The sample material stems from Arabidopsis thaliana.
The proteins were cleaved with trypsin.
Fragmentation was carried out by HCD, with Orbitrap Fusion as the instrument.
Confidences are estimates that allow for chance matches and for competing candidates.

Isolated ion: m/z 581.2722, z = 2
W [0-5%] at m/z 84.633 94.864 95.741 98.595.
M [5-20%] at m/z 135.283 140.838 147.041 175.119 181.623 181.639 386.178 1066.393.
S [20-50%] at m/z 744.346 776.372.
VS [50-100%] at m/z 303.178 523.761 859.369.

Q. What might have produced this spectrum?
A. DNRPFNDQR
Posterior probability: 0.99

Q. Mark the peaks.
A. y1 175.119, y2 303.178, y6 776.372, y8++ 523.761, b3 386.178, b6 744.346, b7 859.369

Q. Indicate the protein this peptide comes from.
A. Trifunctional UDP-glucose 4,6-dehydratase/UDP-4-keto-6-deoxy-D-glucose 3,5-epimerase/UDP-4-keto-L-rhamnose-reductase RHM1 (RHM1, Q9SYM5), residues 281 to 289.